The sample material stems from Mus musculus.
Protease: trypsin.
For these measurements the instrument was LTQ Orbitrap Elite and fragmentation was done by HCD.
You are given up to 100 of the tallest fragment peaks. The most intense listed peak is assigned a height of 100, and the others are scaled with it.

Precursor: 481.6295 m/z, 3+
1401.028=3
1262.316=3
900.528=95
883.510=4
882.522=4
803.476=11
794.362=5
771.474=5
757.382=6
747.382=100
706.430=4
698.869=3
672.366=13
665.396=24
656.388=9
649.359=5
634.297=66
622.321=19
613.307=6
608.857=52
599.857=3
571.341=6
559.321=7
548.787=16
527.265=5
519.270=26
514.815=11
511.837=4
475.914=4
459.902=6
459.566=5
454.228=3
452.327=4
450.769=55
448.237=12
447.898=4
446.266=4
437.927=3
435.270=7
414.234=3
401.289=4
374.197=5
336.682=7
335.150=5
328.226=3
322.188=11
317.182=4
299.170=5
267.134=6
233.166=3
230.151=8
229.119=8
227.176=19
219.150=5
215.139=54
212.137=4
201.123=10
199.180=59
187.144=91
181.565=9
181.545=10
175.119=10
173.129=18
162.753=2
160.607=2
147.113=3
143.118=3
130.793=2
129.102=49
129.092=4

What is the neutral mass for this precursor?
1441.867 Da. Working: subtract the proton mass 1.00728 from the m/z, then multiply by 3.

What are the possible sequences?
ILSTKPPGTFLLR (confidence 99%)

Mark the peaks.
175.119  y1+ +R
401.289  y3+ +LL
706.430  y6+ +GTF
803.476  y7+ +P
900.528  y8+ +P
450.769  y8++
514.815  y9++ +K
608.857  y11++ +ST
665.396  y12++ +L
227.176  b2+ +IL
882.522  y8-H2O+
883.510  y8-NH3+
599.857  y11-H2O++
656.388  y12-H2O++
199.180  a2+
299.170  internal-STK-H2O
317.182  internal-STK
414.234  internal-STKP